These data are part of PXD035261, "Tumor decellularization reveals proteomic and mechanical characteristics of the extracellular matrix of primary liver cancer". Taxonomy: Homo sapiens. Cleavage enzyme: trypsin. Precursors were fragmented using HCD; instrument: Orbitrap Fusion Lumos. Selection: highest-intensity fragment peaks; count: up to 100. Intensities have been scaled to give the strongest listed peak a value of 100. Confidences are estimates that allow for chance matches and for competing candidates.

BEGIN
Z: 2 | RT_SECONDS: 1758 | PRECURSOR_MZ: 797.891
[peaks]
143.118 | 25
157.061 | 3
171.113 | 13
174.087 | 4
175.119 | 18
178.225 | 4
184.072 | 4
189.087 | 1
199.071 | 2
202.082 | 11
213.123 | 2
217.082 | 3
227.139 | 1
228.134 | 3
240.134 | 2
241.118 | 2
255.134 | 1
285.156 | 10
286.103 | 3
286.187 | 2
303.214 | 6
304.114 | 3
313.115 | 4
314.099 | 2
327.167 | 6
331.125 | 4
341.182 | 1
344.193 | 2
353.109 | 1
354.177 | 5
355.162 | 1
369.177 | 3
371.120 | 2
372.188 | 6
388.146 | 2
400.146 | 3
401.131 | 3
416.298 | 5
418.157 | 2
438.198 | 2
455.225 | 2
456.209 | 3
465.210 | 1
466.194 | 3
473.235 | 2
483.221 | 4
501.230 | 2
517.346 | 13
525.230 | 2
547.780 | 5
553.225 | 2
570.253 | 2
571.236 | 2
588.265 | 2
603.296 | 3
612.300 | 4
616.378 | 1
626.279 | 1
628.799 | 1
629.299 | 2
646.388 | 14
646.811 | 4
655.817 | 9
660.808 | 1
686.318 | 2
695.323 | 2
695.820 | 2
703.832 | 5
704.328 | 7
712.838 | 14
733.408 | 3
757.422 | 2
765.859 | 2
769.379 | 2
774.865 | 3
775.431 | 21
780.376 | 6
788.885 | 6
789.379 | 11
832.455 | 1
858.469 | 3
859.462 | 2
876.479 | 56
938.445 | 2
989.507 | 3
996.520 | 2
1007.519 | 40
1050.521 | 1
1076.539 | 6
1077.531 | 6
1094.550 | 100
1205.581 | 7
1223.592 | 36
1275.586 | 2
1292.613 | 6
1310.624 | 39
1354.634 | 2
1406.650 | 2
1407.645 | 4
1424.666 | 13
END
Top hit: GLNSESMTEETLKR
Posterior probability: 0.99
Formula: C64H111N19O26S
Share of listed intensity explained: 87%
Backbone bonds with an ion: 13 of 13
Source protein: Carbamoyl-phosphate synthase [ammonia], mitochondrial (CPS1, P31327)
Residues: 893-906
Protein's organism: Homo sapiens
Measured neutral mass: 1593.767 Da
What each peak is:
| m/z | ion |
|---|---|
| 143.12 | a2+ |
| 171.11 | b2+ |
| 174.09 | int NS-CO |
| 175.12 | y1+ |
| 184.07 | int NS-H2O |
| 189.09 | int SE-CO |
| 199.07 | int SE-H2O |
| 202.08 | int NS |
| 217.08 | int SE |
| 228.13 | int LN |
| 285.16 | b3+ |
| 286.10 | int SES-H2O |
| 286.19 | y2-NH3+ |
| 303.21 | y2+ |
| 304.11 | int SES |
| 313.12 | int NSE-H2O |
| 331.13 | int NSE |
| 344.19 | a4+ |
| 354.18 | b4-H2O+ |
| 355.16 | b4-NH3+ |
| 372.19 | b4+ |
| 416.30 | y3+ |
| 418.16 | int NSES |
| 473.24 | a5+ |
| 483.22 | b5-H2O+ |
| 501.23 | b5+ |
| 517.35 | y4+ |
| 547.78 | y9++ |
| 570.25 | b6-H2O+ |
| 571.24 | b6-NH3+ |
| 588.27 | b6+ |
| 603.30 | y10-H2O++ |
| 612.30 | y10++ |
| 646.39 | y5+ |
| 646.81 | y11-H2O++ |
| 655.82 | y11++ |
| 703.83 | y12-H2O++ |
| 704.33 | y12-NH3++ |
| 712.84 | y12++ |
| 757.42 | y6-H2O+ |
| 769.38 | y13++ |
| 775.43 | y6+ |
| 788.89 | parent-H2O++ |
| 789.38 | parent-NH3++ |
| 858.47 | y7-H2O+ |
| 876.48 | y7+ |
| 989.51 | y8-H2O+ |
| 1007.52 | y8+ |
| 1076.54 | y9-H2O+ |
| 1077.53 | y9-NH3+ |
| 1094.55 | y9+ |
| 1205.58 | y10-H2O+ |
| 1223.59 | y10+ |
| 1292.61 | y11-H2O+ |
| 1310.62 | y11+ |
| 1406.65 | y12-H2O+ |
| 1407.65 | y12-NH3+ |
| 1424.67 | y12+ |